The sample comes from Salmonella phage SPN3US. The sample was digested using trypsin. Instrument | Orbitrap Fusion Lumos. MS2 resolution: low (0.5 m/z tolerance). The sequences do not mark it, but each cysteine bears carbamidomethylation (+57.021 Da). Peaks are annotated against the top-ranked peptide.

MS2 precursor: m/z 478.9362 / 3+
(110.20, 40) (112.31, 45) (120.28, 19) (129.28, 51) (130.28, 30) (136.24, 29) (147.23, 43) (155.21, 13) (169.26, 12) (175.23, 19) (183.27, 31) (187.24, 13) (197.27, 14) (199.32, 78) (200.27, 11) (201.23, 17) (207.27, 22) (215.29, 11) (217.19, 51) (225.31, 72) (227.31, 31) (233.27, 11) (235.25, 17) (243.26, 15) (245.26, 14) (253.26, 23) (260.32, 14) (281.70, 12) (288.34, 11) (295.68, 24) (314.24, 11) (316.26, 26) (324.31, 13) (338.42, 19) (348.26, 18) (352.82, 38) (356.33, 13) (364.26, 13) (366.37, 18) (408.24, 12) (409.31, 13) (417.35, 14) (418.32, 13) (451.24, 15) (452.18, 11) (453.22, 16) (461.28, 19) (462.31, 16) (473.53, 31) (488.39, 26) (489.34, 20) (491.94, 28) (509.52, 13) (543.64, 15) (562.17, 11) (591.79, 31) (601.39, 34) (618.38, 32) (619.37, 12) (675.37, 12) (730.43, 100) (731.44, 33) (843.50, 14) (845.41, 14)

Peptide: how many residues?
Length: 13 residues.

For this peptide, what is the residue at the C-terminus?
Lysine (K).

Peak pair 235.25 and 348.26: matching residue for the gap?
Between the peaks lies a gap of 113.01, matching leucine or isoleucine (L/I), for which the residue mass is 113.08.

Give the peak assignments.
* 147.23 = y1 +K
* 260.32 = y2 +I
* 352.82 = y6^2
* 235.25 = b2 +SF
* 348.26 = b3 +I
* 366.37 = b7^2
* 845.41 = b8 +N
* 217.19 = b2-18
* 120.28 = Imm-F

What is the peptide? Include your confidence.
- SFIPTANNKTTIK, probability 99%

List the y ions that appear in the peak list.
y1, y2 and y6.

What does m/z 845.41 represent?
It is b8 at m/z 845.41: the first 8 residues (SFIPTANN), charge 1+.

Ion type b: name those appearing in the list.
b2, b3, b7 and b8.

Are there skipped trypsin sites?
1; cleavage was missed after K9.